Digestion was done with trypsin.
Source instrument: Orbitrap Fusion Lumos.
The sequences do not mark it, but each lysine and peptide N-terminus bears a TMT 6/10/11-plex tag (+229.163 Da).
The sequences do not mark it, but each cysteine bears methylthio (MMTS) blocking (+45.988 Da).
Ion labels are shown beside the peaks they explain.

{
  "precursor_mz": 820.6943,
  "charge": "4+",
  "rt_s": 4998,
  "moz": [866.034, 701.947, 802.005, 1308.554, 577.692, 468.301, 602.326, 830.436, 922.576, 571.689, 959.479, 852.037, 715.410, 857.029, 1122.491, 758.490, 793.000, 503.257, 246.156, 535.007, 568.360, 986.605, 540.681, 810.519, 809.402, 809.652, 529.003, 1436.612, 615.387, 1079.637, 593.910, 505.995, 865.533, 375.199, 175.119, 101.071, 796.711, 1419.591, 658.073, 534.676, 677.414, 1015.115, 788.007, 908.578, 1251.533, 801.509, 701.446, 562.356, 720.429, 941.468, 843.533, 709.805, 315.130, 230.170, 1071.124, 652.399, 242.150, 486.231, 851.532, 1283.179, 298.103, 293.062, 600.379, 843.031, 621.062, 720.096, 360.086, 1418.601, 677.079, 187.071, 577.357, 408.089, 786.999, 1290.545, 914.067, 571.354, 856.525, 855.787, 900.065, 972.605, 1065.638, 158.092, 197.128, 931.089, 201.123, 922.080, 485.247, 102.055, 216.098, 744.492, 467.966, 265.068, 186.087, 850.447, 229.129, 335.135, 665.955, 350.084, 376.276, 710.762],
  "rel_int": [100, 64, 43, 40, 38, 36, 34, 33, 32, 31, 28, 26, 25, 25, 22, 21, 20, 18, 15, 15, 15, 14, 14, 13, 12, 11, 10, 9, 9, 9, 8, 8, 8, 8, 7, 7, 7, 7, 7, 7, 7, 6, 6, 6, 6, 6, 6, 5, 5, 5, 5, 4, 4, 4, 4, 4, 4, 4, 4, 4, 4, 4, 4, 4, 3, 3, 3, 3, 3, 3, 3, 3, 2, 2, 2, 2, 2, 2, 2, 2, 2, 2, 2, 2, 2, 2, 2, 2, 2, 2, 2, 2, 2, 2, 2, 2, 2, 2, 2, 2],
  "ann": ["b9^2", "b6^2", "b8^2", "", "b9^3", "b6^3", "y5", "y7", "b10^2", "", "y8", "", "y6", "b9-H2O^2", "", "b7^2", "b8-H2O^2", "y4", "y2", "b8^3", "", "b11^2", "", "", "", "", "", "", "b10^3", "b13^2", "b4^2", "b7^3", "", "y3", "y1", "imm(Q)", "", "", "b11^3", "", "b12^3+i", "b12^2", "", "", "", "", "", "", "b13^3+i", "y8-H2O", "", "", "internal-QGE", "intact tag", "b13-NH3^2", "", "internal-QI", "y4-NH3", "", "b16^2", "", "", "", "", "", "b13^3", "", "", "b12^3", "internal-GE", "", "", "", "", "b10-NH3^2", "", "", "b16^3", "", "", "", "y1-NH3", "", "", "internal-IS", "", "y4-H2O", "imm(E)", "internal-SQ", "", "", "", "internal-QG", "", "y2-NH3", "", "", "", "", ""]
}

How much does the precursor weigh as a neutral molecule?
3278.748 Da, calculated as (m/z − 1.00728) × 4.

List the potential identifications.
#1 KKLETDISQIQGEM[Dioxidation]EDIVQEAR (90%)